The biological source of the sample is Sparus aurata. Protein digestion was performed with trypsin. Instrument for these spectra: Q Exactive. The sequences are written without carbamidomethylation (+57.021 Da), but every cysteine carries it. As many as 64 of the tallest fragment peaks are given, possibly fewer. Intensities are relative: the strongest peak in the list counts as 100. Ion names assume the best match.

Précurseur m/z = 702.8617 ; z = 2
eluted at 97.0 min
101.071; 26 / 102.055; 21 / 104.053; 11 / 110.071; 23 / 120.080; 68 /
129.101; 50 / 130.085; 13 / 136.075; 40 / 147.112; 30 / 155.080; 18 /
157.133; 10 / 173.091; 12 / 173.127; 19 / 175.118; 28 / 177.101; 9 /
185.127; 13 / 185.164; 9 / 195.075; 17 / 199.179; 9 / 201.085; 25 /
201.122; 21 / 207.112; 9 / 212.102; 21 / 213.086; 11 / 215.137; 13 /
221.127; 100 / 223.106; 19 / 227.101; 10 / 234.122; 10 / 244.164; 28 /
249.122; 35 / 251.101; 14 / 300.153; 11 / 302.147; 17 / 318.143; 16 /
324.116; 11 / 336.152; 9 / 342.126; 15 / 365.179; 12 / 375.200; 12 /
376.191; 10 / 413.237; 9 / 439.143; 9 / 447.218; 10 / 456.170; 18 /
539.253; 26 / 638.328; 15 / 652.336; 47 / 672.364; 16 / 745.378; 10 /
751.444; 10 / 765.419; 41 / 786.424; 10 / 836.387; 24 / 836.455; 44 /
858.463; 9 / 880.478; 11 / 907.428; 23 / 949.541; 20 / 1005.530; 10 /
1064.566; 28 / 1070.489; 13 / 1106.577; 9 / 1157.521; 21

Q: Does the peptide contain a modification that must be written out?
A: No modifications to list.

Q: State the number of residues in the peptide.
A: 12 residues in total.

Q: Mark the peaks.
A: y_1 +R (175.118), y_3 +SN (376.191), y_4 +Y (539.253), y_5 +L (652.336), y_6 +I (765.419), y_7 +A (836.455), y_8 +L (949.541), y_9 +D (1064.566), b_2 +NP (212.102), b_4 +ED (456.170), b_2-NH3 (195.075), b_3-NH3 (324.116), b_4-NH3 (439.143), DLA internal (300.153), PED internal (342.126), DLAI internal (413.237), imm(E) (102.055), imm(Y) (136.075)

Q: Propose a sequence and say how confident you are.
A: NPEDLAILYSNR (99%)
Likely co-fragmented peptide: TFSYAGFEMQPK, charge 2, m/z 703.33; its peaks: y_1 (147.112), y_2 (244.164), b_2 (249.122), b_3 (336.152), y_7 (836.387), y_8 (907.428), y_9 (1070.489), y_10 (1157.521)